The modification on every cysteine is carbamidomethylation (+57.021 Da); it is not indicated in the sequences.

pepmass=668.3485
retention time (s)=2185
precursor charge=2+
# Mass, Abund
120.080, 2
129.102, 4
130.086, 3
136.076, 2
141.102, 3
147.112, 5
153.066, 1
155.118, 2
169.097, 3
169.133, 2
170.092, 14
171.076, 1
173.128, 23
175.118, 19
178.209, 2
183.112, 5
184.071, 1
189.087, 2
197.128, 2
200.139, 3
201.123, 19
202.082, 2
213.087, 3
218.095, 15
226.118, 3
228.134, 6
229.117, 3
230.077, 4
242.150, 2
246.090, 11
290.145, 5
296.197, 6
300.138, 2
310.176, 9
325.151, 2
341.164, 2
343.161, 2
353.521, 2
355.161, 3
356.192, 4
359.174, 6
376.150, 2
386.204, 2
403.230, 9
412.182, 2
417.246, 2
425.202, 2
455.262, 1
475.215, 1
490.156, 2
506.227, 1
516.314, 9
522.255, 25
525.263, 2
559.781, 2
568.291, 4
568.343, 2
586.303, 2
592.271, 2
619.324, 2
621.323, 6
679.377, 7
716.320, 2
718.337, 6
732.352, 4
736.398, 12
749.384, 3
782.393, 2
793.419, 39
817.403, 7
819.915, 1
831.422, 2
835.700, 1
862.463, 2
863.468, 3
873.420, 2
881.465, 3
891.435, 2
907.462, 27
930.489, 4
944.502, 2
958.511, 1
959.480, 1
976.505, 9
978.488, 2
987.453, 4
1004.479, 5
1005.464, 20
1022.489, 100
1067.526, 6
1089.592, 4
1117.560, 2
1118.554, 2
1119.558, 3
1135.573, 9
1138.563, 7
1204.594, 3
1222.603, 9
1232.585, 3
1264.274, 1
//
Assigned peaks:
y1 +R 175.12
y2 +D 290.15
y3 +L 403.23
y4 +I 516.31
y5 +Y 679.38
y6 +G 736.40
y7 +G 793.42
y8 +N 907.46
y9 +N(+0.98) 1022.49
y10 +I 1135.57
y10++ 568.29
y11 +S 1222.60
b2 +LS 201.12
y3-NH3 386.20
y9-H2O 1004.48
y9-NH3 1005.46
y10-H2O 1117.56
y10-NH3 1118.55
y10-NH3++ 559.78
y11-H2O 1204.59
b2-H2O 183.11
b3-H2O 296.20
b5-H2O 525.26
a2 173.13
int N(+0.98)N-CO 202.08
int IN(+0.98) 229.12
int N(+0.98)N 230.08
int IN(+0.98)N 343.16
imm. Y 136.08
y10-NH3 isotope 1119.56
Candidate sequences: {"LSIN(+0.98)NGGYILDR": "fairly confident"}
Monoisotopic mass: 1334.6830 Da
Intensity explained: 58%
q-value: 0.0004
Source protein: RemA (remA, A5FLS4)
Taxon: Flavobacterium johnsoniae
Observed mass: 1334.682 Da
Order not shown by the fragments: none

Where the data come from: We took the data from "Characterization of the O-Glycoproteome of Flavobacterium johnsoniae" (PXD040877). Sample species: Flavobacterium johnsoniae UW101. Cells fractionated into membrane, soluble and culture fluid; SDS-PAGE, 12 gel bands excised, in-gel trypsin digestion; label-free LC-MS/MS on Orbitrap Fusion Lumos. Proteolysis was carried out with trypsin. Instrument for these spectra: Orbitrap Fusion Lumos.